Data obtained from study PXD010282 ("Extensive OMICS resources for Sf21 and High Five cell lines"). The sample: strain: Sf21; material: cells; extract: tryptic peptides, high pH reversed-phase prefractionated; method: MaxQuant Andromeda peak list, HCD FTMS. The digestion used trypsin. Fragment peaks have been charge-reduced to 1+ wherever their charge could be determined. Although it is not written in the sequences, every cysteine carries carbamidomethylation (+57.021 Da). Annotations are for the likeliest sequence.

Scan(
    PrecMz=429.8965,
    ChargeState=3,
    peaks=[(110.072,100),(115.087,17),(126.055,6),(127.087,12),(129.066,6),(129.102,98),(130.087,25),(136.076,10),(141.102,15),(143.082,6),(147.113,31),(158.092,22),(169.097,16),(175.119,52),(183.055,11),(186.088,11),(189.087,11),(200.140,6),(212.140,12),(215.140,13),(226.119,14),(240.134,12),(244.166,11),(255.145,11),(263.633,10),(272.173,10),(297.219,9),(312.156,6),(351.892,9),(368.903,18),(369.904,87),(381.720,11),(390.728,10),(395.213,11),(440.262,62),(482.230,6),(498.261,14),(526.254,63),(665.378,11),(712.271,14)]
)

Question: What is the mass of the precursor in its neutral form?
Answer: 1286.668 Da [(m/z − 1.00728) × 3].

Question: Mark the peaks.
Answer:
175.119: y1 +R
272.173: y2 +P
440.262: y4 +PA
665.378: y6 +PQ
381.720: y7 2+ +P
395.213: b3 +RHT
526.254: b4 +M
263.633: b4 2+
312.156: b5 2+ +P
158.092: y1-NH3
255.145: y2-NH3
498.261: a4
141.102: internal-PA-CO
169.097: internal-PA
226.119: internal-PQ
110.072: Imm-H

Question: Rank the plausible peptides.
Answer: RHTMPPQPAPR
How sure: 99%

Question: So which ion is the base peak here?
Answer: The annotation at m/z 110.072 is Imm-H, which stands for the immonium ion of histidine.